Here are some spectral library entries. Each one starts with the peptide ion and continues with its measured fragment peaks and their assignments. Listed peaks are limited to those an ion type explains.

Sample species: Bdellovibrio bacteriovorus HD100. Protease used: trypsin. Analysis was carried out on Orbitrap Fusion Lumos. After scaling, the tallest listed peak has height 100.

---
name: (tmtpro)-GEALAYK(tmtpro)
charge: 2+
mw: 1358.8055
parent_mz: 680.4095
mz: [305.214, 362.237, 451.319, 463.282, 491.279, 534.321, 562.314, 614.382, 647.404, 671.407, 675.398, 685.420, 718.436, 746.435, 798.503, 869.541, 881.504, 909.498, 998.583]
height: [27, 10, 77, 17, 50, 10, 60, 69, 18, 10, 82, 61, 6, 100, 27, 22, 12, 54, 11]
assignment: ["tag ion", "b1", "y1", "a2", "b2", "a3", "b3", "y2", "a4", "prec-H2O^2+", "b4", "y3", "a5", "b5", "y4", "y5", "a6", "b6", "y6"]
Confidence in the match: very strong, 99%

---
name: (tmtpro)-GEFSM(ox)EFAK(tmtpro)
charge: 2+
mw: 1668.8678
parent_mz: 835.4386
mz: [305.214, 451.319, 491.277, 522.357, 638.348, 669.422, 725.375, 798.472, 803.443, 937.460, 968.532, 1155.561]
height: [6, 19, 8, 10, 9, 7, 10, 6, 100, 7, 4, 6]
assignment: ["tag ion", "y1", "b2", "y2", "b3", "y3", "b4", "y4", "prec-CH4SO^2+", "b6-CH4SO", "y6-CH4SO", "b8-CH4SO"]
Confidence in the match: very strong, 99%

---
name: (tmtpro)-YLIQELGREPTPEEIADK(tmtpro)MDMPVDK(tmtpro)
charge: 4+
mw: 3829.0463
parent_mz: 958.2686
mz: [227.101, 305.214, 451.320, 468.277, 566.347, 581.360, 639.378, 694.444, 703.901, 762.467, 786.440, 802.948, 803.452, 843.954, 879.470, 893.506, 954.016, 954.270, 979.855, 1008.536, 1023.538, 1037.062, 1113.585, 1121.588, 1127.244, 1130.091, 1139.573, 1469.266, 1469.777]
height: [17, 24, 81, 28, 32, 23, 26, 26, 30, 100, 56, 13, 16, 16, 18, 86, 25, 27, 98, 17, 33, 14, 17, 20, 29, 58, 19, 12, 25]
assignment: ["internal-EP", "tag ion", "y1", "b1", "y2", "b2", "b8^2+", "b3", "b9^2+", "y4", "y8^2+", "b11^2+", "b11^2+ M+1", "y9^2+", "y10^2+", "y5", "prec-NH3^4+", "prec-NH3^4+ M+1", "b20^3+", "y6", "b21^3+", "b15^2+", "y14^2+", "y24^3+", "b24^3+", "b17^2+", "y7", "b20^2+", "b20^2+ M+1"]
Confidence in the match: very strong, 99%

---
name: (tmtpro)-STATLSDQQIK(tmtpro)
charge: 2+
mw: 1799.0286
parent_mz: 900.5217
mz: [305.214, 364.252, 392.247, 451.320, 493.296, 536.334, 564.334, 564.402, 647.373, 665.378, 692.464, 750.469, 760.452, 778.465, 803.494, 820.522, 865.498, 891.518, 935.543, 962.518, 980.520, 1022.581, 1108.574, 1135.672, 1236.631, 1307.756, 1349.718, 1408.800]
height: [30, 10, 32, 100, 31, 7, 33, 51, 8, 53, 25, 12, 13, 37, 20, 54, 24, 21, 15, 8, 71, 30, 29, 11, 46, 16, 37, 9]
assignment: ["tag ion", "a1", "b1", "y1", "b2", "a3", "b3", "y2", "b4-H2O", "b4", "y3", "a5", "b5-H2O", "b5", "y4-NH3", "y4", "b6", "prec-H2O^2+", "y5", "b7-H2O", "b7", "y6", "b8", "y7", "b9", "y9", "b10", "y10"]
Confidence in the match: very strong, 99%

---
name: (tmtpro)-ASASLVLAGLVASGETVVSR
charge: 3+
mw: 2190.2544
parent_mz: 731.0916
mz: [175.118, 213.159, 242.149, 262.149, 305.213, 341.217, 361.217, 376.249, 561.331, 603.339, 621.351, 690.370, 716.423, 734.434, 747.396, 816.409, 833.501, 834.424, 887.455, 905.464, 946.584, 1004.532, 1017.625, 1074.640, 1117.614, 1156.628, 1174.638, 1245.670, 1358.750]
height: [10, 4, 12, 11, 4, 4, 7, 6, 13, 19, 28, 6, 13, 94, 63, 5, 100, 62, 9, 84, 8, 54, 6, 15, 10, 4, 34, 17, 5]
assignment: ["y1", "internal-LV", "internal-LAG", "y2", "tag ion", "internal-VLAG", "y3", "b1", "y5", "b4-H2O", "b4", "y6", "b5-H2O", "b5", "y7", "y8-H2O", "b6", "y8", "y9-H2O", "y9", "b7", "y10", "b8", "b9", "y11", "y12-H2O", "y12", "y13", "y14"]
Confidence in the match: very strong, 99%